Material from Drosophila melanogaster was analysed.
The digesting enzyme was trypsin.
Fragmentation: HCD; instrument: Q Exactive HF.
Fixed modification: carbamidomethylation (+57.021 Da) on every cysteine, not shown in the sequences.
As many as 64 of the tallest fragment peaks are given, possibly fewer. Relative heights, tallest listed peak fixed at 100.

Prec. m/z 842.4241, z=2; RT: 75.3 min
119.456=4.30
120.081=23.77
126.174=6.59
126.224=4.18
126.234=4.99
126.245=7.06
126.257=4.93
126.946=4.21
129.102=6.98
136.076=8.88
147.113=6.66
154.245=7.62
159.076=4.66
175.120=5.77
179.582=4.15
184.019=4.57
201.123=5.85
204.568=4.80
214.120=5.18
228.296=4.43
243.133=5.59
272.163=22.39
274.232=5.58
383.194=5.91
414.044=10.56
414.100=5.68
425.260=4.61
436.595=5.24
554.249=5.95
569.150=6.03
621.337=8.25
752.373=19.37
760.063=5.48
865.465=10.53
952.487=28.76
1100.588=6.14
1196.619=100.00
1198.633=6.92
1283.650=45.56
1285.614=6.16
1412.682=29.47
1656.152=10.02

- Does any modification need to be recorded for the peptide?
  No, none to report.

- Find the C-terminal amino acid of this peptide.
  Residue: arginine (R).

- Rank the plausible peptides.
  * TGIESPFSLMTTFPR, 99%

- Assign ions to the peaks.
  120.081 (imm. F), 159.076 (b2), 175.120 (y1), 201.123 (int. SL), 243.133 (int. IE), 272.163 (b3), 383.194 (b4-H2O), 621.337 (y5), 752.373 (y6), 865.465 (y7), 952.487 (y8), 1196.619 (y10), 1283.650 (y11), 1412.682 (b13)

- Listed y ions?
  y1, y5, y6, y7, y8, y10 and y11.